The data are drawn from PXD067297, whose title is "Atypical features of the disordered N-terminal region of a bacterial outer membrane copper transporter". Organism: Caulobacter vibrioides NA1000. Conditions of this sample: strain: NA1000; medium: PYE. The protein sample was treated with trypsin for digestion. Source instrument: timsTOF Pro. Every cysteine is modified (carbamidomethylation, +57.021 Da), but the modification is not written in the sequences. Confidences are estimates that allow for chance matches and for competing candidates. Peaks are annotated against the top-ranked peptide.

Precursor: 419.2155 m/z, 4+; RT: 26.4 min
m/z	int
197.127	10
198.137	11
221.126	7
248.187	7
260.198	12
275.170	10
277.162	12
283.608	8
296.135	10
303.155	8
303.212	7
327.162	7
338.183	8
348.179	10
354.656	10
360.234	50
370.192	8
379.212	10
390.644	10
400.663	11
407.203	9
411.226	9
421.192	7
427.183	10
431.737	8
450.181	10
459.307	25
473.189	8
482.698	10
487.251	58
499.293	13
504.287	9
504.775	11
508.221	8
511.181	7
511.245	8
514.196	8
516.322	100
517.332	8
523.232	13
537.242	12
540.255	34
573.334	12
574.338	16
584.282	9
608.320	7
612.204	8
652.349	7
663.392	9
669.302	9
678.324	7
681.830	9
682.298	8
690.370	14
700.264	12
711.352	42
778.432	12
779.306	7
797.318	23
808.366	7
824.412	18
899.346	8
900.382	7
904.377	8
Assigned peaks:
303.212 → y2 +KR
360.234 → y3 +G
459.307 → y4 +V
516.322 → y5 +G
663.392 → y6 +F
681.830 → y12^2+
499.293 → y5-17
197.127 → b2-18
407.203 → int. TPAH
682.298 → int. PAHDFN
Proposed sequence: ITPAHDFNDFGVGKR (0.99)
Modified residues: none
Precursor error: +0.4 ppm
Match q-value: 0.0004
Protein: Valine--tRNA ligase (valS, Q9A8N3)
Protein positions: 293-307
Species: Caulobacter vibrioides